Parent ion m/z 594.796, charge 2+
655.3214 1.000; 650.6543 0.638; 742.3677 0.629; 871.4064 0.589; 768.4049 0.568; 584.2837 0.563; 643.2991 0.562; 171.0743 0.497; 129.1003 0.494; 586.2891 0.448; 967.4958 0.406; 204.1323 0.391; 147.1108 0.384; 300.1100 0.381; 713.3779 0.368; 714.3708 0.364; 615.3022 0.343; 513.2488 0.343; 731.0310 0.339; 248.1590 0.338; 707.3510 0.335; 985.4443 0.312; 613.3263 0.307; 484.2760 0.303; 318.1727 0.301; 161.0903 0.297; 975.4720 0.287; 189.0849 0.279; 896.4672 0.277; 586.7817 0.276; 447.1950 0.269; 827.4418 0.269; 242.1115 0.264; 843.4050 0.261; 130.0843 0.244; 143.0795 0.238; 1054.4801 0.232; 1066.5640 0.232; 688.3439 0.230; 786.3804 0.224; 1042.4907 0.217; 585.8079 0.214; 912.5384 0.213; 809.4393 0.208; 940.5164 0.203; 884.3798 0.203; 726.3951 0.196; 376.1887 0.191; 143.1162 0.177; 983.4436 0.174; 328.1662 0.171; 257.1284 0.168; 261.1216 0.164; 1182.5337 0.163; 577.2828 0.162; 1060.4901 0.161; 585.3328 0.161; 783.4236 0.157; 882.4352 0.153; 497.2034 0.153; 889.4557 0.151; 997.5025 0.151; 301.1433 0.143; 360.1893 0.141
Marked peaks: 147.1108 y1 +K, 204.1323 y2 +G, 318.1727 y3 +N, 889.4557 y8, 300.1100 b2 +C(pyrocam)R, 643.2991 b5 +FPV, 742.3677 b6 +V, 871.4064 b7 +E, 985.4443 b8 +N, 1042.4907 b9 +G, 129.1003 y1-H2O, 130.0843 y1-NH3, 301.1433 y3-NH3, 615.3022 a5, 714.3708 a6, 586.2891 precursor-NH3^2
Putative peptide: C(pyrocam)RFPVVENGK
Estimated probability: 0.75
Other possibilities: none

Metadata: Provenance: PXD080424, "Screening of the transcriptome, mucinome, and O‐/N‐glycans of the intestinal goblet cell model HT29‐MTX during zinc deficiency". organism=Homo sapiens. Proteins were digested with trypsin. The spectra come from Orbitrap Eclipse, and fragmentation was by HCD.